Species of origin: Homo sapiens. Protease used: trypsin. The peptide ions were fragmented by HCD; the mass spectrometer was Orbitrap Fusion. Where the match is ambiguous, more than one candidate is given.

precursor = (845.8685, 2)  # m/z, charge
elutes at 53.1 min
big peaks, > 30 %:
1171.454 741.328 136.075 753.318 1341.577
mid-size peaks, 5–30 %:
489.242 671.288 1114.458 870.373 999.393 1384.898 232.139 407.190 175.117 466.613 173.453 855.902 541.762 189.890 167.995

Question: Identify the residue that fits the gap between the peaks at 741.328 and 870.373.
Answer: Gap of 129.045 observed, consistent with residue mass 129.043 for glutamate (E).

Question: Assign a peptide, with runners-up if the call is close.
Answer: VSYGIGDEEHDQEGR
Assignment confidence: 0.99
Other possibilities: nothing close

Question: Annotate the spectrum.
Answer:
Imm-Y 136.075
y1+ 175.117
y2+ 232.139
b4+ 407.190
y4+ 489.242
y12++ 671.288
y6+ 741.328
y7+ 870.373
y8+ 999.393
y9+ 1114.458
y10+ 1171.454
y12+ 1341.577

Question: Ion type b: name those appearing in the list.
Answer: b4.